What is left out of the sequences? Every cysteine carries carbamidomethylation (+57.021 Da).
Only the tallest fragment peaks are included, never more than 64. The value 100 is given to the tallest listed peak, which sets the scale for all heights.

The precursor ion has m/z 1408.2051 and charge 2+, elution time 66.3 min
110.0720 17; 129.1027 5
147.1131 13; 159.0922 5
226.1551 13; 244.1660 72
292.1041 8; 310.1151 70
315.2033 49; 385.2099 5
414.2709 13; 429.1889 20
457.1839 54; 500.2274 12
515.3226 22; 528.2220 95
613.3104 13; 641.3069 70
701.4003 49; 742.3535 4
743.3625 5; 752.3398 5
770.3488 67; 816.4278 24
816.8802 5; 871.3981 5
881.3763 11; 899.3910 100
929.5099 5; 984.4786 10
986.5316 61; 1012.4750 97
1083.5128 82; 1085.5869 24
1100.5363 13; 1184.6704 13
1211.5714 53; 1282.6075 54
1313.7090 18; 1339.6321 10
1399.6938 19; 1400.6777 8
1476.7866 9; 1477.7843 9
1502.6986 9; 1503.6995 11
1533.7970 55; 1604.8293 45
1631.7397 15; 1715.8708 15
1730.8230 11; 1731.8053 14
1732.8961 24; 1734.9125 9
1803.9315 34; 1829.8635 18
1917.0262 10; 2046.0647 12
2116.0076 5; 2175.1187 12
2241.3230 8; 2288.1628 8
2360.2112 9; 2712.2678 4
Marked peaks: 110.0720 = H immonium | 129.1027 = y1-H2O | 147.1131 = y1 | 159.0922 = W immonium | 226.1551 = y2-H2O | 244.1660 = y2 | 292.1041 = b3-H2O | 310.1151 = b3 | 315.2033 = y3 | 385.2099 = internal EVVG | 414.2709 = y4 | 429.1889 = a4 | 457.1839 = b4 | 500.2274 = a5 | 515.3226 = y5 | 528.2220 = b5 | 613.3104 = a6 | 641.3069 = b6 | 701.4003 = y6 | 742.3535 = a7 | 752.3398 = b7-H2O | 770.3488 = b7 | 816.4278 = y7 | 871.3981 = a8 | 881.3763 = b8-H2O | 899.3910 = b8 | 929.5099 = y8 | 984.4786 = a9 | 986.5316 = y9 | 1012.4750 = b9 | 1083.5128 = b10 | 1184.6704 = y11 | 1211.5714 = b11 | 1282.6075 = b12 | 1313.7090 = y12 | 1339.6321 = b13 | 1399.6938 = precursor-NH3^2 | 1476.7866 = y13 | 1477.7843 = y13 iso1 | 1502.6986 = b14 | 1503.6995 = b14 iso1 | 1533.7970 = y14 | 1604.8293 = y15 | 1631.7397 = b15 | 1715.8708 = y16-NH3 | 1732.8961 = y16 | 1803.9315 = y17 | 1829.8635 = b17 | 1917.0262 = y18 | 2046.0647 = y19 | 2175.1187 = y20
Proposed peptide: DGHFALEELAQAGYEVVGLDWTVAPK
Confidence: confident, 99%
Also possible: none
Monoisotopic mass: 2814.3865 Da
Mass error: +3.3 ppm
Explained intensity: 93%
Bond coverage: 22 of 25
Protein: Uroporphyrinogen decarboxylase (UROD, P06132)
Organism: Homo sapiens
Observed mass: 2814.396 Da
Order not shown by the fragments: D1-H3

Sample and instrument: The sample was prepared from Homo sapiens. The protease used was trypsin. Fragmentation: HCD.